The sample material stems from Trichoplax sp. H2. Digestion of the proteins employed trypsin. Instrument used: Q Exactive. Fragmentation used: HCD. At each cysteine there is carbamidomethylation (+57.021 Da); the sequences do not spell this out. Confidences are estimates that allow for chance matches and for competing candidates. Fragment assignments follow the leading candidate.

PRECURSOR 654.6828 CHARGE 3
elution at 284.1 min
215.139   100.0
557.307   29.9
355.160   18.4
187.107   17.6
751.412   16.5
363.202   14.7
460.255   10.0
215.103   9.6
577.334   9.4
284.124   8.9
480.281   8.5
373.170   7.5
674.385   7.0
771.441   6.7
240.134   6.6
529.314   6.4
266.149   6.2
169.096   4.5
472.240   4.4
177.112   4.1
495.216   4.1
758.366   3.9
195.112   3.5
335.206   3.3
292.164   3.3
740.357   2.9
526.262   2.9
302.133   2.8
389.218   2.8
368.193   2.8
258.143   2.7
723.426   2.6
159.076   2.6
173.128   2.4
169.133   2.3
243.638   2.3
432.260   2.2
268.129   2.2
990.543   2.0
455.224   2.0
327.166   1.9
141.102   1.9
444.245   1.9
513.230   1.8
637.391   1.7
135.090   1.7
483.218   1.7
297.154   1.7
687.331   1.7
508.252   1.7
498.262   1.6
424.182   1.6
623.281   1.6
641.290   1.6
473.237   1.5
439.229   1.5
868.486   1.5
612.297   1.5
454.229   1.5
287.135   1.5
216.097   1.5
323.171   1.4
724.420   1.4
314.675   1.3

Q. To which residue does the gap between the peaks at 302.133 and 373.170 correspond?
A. A residue mass of 71.037, that of alanine (A), matches the observed gap of 71.037.

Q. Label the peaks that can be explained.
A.
141.102,internal-AP-CO
159.076,internal-SA
169.096,internal-AP
187.107,a(2)
195.112,internal-PP
215.103,b(2)
215.139,y(2)
216.097,internal-SAG
240.134,internal-APA
258.143,internal-VSA
266.149,internal-APP
284.124,b(3)-H2O
287.135,internal-SAGA
292.164,internal-PPP
297.154,internal-AGAP
302.133,b(3)
355.160,b(4)-H2O
363.202,internal-APPP
373.170,b(4)
389.218,internal-PPPP
444.245,a(5)
454.229,b(5)-H2O
460.255,internal-PPPPA
472.240,b(5)
480.281,y(5)
557.307,internal-PPPPPA
577.334,y(6)
612.297,b(7)-H2O
674.385,y(7)
687.331,b(8)
740.357,b(9)-H2O
758.366,b(9)
771.441,y(8)
868.486,y(9)

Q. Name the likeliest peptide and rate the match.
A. {"DVSAVSAGAPAAPPPPPPPAPV": "secure"}